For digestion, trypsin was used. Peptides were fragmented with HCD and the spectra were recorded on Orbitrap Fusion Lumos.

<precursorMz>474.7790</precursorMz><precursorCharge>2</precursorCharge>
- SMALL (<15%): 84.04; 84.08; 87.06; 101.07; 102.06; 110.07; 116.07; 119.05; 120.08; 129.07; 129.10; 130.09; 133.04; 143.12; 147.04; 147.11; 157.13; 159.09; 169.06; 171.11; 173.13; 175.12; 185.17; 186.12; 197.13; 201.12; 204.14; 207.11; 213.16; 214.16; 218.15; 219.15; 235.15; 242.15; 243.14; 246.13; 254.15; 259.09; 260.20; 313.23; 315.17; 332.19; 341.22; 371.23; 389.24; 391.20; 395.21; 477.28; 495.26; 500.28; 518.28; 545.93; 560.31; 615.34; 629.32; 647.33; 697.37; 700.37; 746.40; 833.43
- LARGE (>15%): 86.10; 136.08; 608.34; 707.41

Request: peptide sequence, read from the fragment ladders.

The precursor appears at m/z 474.7790 with charge 2+; its neutral mass is 947.543 Da.

The y-ion series, read from the C-terminus, with a start of 19.018 (water plus a proton):
y1 147.11: +128.09 = K
y2 218.15: +71.04 = A
y3 332.19: +114.04 = N
y4 495.26: +163.07 = Y
y5 608.34: +113.08 = L/I
y6 707.41: +99.07 = V
Spacing between the final y ion and MH+: 241.14 = tentatively L/I + Q, order unknown

Beginning at a proton (1.007), read the b ions from the N-terminus:
b(n) 129.07: +128.06 = tentatively Q, or A + G, order unknown
b(n) 242.15: +113.08 = L/I
b(n) 341.22: +99.07 = V

That gives <128.06>LVLYNAK; these steps do not settle the rest. I and L are not distinguished.

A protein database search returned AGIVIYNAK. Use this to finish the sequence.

AG weighs 128.059, for the gap of 128.06.
The peptide's calculated mass is 947.544 Da.

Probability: 99%
Peak annotations: y1 (147.11), y2 (218.15), y3 (332.19), y4 (495.26), y5 (608.34), y6 (707.41), b2 (129.07), b3 (242.15), b4 (341.22), y1-H2O (129.10), y1-NH3 (130.09), y2-NH3 (201.12), y3-NH3 (315.17), a2 (101.07), a3 (214.16), a4 (313.23), GI-CO internal (143.12), GI internal (171.11), IV-CO internal (185.17), IV internal (213.16), IYN internal (391.20), immonium K-NH3 (84.08), immonium L/I (86.10), immonium N (87.06), immonium Y (136.08)